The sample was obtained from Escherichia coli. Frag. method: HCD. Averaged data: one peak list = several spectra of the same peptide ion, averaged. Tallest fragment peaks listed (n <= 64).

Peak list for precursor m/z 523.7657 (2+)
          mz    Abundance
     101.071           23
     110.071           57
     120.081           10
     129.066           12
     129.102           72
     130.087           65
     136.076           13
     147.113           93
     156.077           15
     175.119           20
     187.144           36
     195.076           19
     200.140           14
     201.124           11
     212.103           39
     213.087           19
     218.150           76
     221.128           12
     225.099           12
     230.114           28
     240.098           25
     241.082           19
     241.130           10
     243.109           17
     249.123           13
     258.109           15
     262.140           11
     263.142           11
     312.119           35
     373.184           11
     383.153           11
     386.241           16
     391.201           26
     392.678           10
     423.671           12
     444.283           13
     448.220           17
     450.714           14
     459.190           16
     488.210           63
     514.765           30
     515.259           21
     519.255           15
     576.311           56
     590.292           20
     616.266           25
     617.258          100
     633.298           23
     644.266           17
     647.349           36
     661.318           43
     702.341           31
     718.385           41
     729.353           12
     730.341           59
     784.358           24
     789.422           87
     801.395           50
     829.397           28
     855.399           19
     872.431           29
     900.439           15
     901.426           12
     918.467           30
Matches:
* QEAAAPAPAAK plus a sodium ion in place of a proton (+21.982 Da), site not determined 90%
Source protein: Dihydrolipoyllysine-residue acetyltransferase component of pyruvate dehydrogenase complex (aceF, P06959); Residues: 292-302; Protein's organism: Escherichia coli
Matched peaks: y1 = 147.113, y2 = 218.150, y1-18 = 129.102, y1-17 = 130.087, y10 = 918.467, p-18^2 = 514.765, a1 = 101.071, p-17^2 = 515.259, b7-17 = 644.266, y4 = 386.241, y2-18 = 200.140, y2-17 = 201.124